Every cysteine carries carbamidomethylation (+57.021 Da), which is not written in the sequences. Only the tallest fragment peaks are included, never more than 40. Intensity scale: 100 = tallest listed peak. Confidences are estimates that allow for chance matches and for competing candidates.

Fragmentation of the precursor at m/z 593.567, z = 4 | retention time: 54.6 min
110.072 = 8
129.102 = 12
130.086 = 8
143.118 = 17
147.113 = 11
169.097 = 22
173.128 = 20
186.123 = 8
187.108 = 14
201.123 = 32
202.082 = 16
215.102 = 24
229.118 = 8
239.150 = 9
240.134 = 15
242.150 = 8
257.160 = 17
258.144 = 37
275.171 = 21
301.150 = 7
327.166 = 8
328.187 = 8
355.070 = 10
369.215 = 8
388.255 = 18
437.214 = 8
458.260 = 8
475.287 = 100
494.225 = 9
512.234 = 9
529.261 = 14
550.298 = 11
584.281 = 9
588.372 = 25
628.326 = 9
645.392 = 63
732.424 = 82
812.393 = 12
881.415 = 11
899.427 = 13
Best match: VDLSNVLDLHAFDSLSGISLQK (prob. 0.99)
Chemical formula: C105H171N27O35
Monoisotopic mass: 2370.2431 Da
Bond coverage: 11 of 21
Precursor neutral mass: 2370.239 Da
Stretches of unproven order: V1-D2, S4-N5, L7-L15
Interpreted peaks:
| m/z | ion |
|---|---|
| 110.072 | imm H |
| 129.102 | y1-18 |
| 130.086 | y1-17 |
| 147.113 | y1 |
| 173.128 | LS-28 internal |
| 187.108 | a2 |
| 201.123 | LS internal |
| 202.082 | SN internal |
| 215.102 | b2 |
| 229.118 | DL internal |
| 242.150 | LQ internal |
| 257.160 | y2-18 |
| 258.144 | y2-17 |
| 275.171 | y2 |
| 301.150 | SNV internal |
| 328.187 | b3 |
| 388.255 | y3 |
| 437.214 | DLHA internal |
| 458.260 | y4-17 |
| 475.287 | y4 |
| 512.234 | b5-17 |
| 529.261 | b5 |
| 588.372 | y5 |
| 628.326 | b6 |
| 645.392 | y6 |
| 732.424 | y7 |

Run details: The sample material stems from Homo sapiens. The sample was digested using trypsin. Ions fragmented via HCD.